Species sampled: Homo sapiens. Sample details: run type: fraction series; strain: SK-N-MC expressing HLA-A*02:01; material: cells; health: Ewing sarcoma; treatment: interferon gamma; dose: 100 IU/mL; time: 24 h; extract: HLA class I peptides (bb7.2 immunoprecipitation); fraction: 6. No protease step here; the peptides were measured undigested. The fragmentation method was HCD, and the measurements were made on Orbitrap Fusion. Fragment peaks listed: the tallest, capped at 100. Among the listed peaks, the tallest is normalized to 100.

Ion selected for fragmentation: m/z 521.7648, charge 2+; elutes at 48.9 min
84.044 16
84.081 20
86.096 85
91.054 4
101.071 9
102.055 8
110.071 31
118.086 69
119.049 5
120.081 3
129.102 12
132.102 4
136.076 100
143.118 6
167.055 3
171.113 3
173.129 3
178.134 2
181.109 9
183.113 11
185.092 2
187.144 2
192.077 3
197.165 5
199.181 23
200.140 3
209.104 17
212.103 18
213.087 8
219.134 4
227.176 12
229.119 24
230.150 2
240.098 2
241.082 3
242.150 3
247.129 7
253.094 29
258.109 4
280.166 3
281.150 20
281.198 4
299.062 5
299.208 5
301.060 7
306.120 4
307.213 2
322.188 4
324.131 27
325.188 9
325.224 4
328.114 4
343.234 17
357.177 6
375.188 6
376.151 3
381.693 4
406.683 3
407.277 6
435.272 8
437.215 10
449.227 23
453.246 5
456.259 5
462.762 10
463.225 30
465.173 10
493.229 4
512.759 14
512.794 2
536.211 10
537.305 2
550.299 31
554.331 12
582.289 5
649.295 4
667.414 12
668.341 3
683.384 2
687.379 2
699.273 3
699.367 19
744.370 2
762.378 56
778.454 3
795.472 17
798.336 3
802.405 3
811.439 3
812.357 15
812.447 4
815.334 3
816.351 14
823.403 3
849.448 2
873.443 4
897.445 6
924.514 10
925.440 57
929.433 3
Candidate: LLAHDPDYV - 99%
Formula: C48H71N11O15
Precursor mass error: +1.9 ppm
Share of listed intensity explained: 61%
Backbone bonds with an ion: 6 of 8
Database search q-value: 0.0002
Species: Homo sapiens
Neutral mass: 1041.515 Da
Marked peaks:
imm. L/I	86.096
imm. H	110.071
y1+	118.086
imm. Y	136.076
internal-AH-CO	181.109
internal-DP-CO	185.092
a2+	199.181
internal-AH	209.104
internal-DP	213.087
b2+	227.176
internal-HD	253.094
y2+	281.150
internal-LAH	322.188
internal-AHD	324.131
internal-DPD	328.114
internal-PDY	376.151
b7++	381.693
a4+	407.277
b4+	435.272
internal-LAHD	437.215
b8++	463.225
internal-HDPD	465.173
y4+	493.229
prec-H2O++	512.759
b5+	550.299
b7-H2O+	744.370
b7+	762.378
y7-H2O+	798.336
y7+	816.351
a8+	897.445
b8+	925.440
y8+	929.433
Probable co-eluting peptide: KTLPNIQEV/2 at m/z 521.30, with b2+ 230.150, y2+ 247.129, b3+ 343.234, y3+ 375.188, b5+ 554.331, b6+ 667.414, y6+ 699.367, b7+ 795.472, y7+ 812.447, b8+ 924.514